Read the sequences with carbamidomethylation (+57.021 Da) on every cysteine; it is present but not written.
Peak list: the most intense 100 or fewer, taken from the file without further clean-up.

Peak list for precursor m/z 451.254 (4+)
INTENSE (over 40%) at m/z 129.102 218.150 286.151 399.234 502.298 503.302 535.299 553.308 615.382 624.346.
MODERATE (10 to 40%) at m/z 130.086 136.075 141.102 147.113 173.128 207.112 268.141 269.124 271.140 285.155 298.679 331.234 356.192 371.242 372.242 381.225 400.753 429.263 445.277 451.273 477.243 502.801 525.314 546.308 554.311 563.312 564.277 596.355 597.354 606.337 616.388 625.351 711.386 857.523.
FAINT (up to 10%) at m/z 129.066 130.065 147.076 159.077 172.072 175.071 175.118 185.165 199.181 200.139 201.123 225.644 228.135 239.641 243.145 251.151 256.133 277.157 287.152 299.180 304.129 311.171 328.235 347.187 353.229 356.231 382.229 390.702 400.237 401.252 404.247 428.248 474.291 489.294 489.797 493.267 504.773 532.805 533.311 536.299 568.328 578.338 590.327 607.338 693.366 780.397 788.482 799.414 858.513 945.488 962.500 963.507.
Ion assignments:
- 502.298: y5
- 553.308: b5
- 615.382: y6
- 399.234: b3
- 129.102: y1-H2O
- 286.151: b2
- 624.346: b6
- 535.299: b5-H2O
- 503.302: y5+i
- 218.150: y2
- 381.225: b3-H2O
- 147.113: y1
- 269.124: b2-NH3
- 616.388: y6+i
- 596.355: a6
- 130.086: y1-NH3
- 285.155: int LGN
- 857.523: y7
- 371.242: a3
- 554.311: b5+i
- 625.351: b6+i
- 331.234: y3
- 356.192: b7^2
- 445.277: y4
- 429.263: y7^2
- 525.314: a5
- 546.308: y9^2
- 268.141: b2-H2O
- 477.243: int SFK[GG]
- 606.337: b6-H2O
- 597.354: a6+i
- 564.277: int SSFK[GG]
- 172.072: int GN
- 400.237: b3+i
- 536.299: b5-H2O+i
- 147.076: int SS-CO
- 200.139: y2-H2O
- 201.123: y2-NH3
- 129.066: int GA
- 428.248: y4-NH3
- 693.366: b7-H2O
- 382.229: b3-H2O+i
- 607.338: b6-H2O+i
- 175.071: int SS
- 287.152: b2+i
- 239.641: b4-H2O^2
- 356.231: int K[GG]L
- 347.187: b7-H2O^2
- 780.397: b8-H2O
- 390.702: b8-H2O^2
- 590.327: int SFK[GG]L
- 328.235: int K[GG]L-CO
- 228.135: int NL
- 277.157: b5^2
- 159.077: int AS
Proposed peptide: ERIPGASSFK[GG]LGNLAK (firm, 99%)
Mods: a diglycine remnant of ubiquitin on K10
Elemental formula: C79H132N24O24
Calculated monoisotopic mass: 1800.9846 Da
From protein: Protein PML (Pml, Q60953)
Residues: 725-740
Protein's organism: Mus musculus
Precursor neutral mass: 1800.987 Da

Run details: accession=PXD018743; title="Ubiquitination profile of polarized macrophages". The sample under study is from Mus musculus. Experimental condition: material: macrophages; treatment: vehicle (PBS); extract: K-ε-GG ubiquitin remnant peptide enrichment. The digesting enzyme was trypsin. Which instrument and fragmentation? Q Exactive and HCD.